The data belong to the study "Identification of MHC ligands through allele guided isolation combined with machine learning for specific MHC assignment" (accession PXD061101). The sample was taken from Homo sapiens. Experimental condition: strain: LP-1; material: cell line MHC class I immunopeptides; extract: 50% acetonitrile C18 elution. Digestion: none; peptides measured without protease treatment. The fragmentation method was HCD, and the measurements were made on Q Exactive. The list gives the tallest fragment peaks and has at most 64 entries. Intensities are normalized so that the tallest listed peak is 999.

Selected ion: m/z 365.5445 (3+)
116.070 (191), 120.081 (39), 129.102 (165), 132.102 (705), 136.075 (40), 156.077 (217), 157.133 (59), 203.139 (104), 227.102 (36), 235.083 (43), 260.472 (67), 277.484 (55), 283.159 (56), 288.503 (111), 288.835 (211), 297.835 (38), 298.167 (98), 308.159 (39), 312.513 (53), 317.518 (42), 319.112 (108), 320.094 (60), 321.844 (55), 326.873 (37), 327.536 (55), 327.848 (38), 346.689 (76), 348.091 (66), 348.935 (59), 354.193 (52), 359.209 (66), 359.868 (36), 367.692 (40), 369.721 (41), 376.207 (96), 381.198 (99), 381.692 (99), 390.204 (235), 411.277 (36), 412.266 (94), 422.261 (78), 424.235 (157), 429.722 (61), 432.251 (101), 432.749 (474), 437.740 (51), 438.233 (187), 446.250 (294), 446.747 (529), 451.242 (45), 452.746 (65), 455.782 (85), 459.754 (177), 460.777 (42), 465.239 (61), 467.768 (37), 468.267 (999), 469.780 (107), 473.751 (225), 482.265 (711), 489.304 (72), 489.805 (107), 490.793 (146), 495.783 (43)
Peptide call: NHRQRSLAL - confident
Mods: none; Theoretical neutral mass: 1093.6105 Da; Intensity explained: 38%; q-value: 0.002; Protein: Solute carrier organic anion transporter family member 4C1 (SLCO4C1, Q6ZQN7); Stretches of unproven order: R3-R5
Ions assigned: b8^2 = 482.27, y1 = 132.10, b7^2 = 446.75, b6^2 = 390.20, b8-NH3^2 = 473.75, b7-NH3^2 = 438.23, y8^2 = 490.79, y2 = 203.14, b6-NH3^2 = 381.69, b6-H2O^2 = 381.20, y7^2 = 422.26, b5^2 = 346.69, b7-H2O^2 = 437.74, b2-NH3 = 235.08, p-NH3^3 = 359.87